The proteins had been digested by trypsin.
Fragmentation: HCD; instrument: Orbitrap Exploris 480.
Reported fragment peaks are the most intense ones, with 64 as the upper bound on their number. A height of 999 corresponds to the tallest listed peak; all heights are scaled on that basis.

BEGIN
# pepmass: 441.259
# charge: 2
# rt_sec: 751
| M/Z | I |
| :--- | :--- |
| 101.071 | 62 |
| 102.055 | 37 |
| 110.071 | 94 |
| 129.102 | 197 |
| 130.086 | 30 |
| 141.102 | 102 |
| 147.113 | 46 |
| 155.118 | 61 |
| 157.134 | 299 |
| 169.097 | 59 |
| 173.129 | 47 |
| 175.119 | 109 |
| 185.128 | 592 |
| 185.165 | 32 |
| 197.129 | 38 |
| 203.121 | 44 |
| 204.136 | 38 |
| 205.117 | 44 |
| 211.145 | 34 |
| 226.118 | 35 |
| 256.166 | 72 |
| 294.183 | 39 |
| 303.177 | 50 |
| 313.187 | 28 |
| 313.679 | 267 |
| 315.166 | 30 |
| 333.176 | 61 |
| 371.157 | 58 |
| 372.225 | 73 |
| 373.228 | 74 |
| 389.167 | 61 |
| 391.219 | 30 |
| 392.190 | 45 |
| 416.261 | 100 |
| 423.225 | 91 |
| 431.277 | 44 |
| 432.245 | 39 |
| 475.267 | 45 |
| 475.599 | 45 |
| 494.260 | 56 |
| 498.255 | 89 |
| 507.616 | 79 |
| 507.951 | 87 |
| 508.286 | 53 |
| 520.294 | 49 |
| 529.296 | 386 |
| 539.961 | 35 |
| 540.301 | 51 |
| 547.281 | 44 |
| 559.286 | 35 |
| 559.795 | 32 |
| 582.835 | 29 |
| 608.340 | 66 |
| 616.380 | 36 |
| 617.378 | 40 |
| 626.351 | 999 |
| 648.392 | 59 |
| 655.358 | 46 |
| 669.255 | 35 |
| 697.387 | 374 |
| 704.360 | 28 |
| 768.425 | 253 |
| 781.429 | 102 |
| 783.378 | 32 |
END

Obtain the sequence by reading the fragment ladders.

Precursor m/z = 441.259, charge = 2+, neutral mass = 880.503 Da.

y ions in order from the C-terminus, measured from water plus a proton (19.018):
y1 147.113: +128.095 = K
y2 204.136: +57.023 = G
y3 333.176: +129.040 = E
y4 432.245: +99.069 = V
y5 529.296: +97.051 = P
y6 626.351: +97.055 = P
y7 697.387: +71.036 = A
y8 768.425: +71.038 = A
Mass difference, last y ion to MH+: 113.09 = L/I

b series read N-terminus first; origin at a proton (1.007):
b2 185.128: +184.121 = a gap that fits A + L/I (order open)
b3 256.166: +71.038 = A

The matching peptide is IAAPPVEGK; 880.502 Da is its calculated mass. These steps cannot tell L from I.

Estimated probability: 99%
Fragment ions:
  102.055 imm E
  129.102 y1-H2O
  130.086 y1-NH3
  141.102 int. AP-CO
  147.113 y1
  157.134 a2
  169.097 int. AP
  185.128 b2
  197.129 int. PV
  204.136 y2
  256.166 b3
  294.183 int. PPV
  313.679 y6²⁺
  315.166 y3-H2O
  333.176 y3
  423.225 int. PPVE
  432.245 y4
  529.296 y5
  608.340 y6-H2O
  626.351 y6
  697.387 y7
  768.425 y8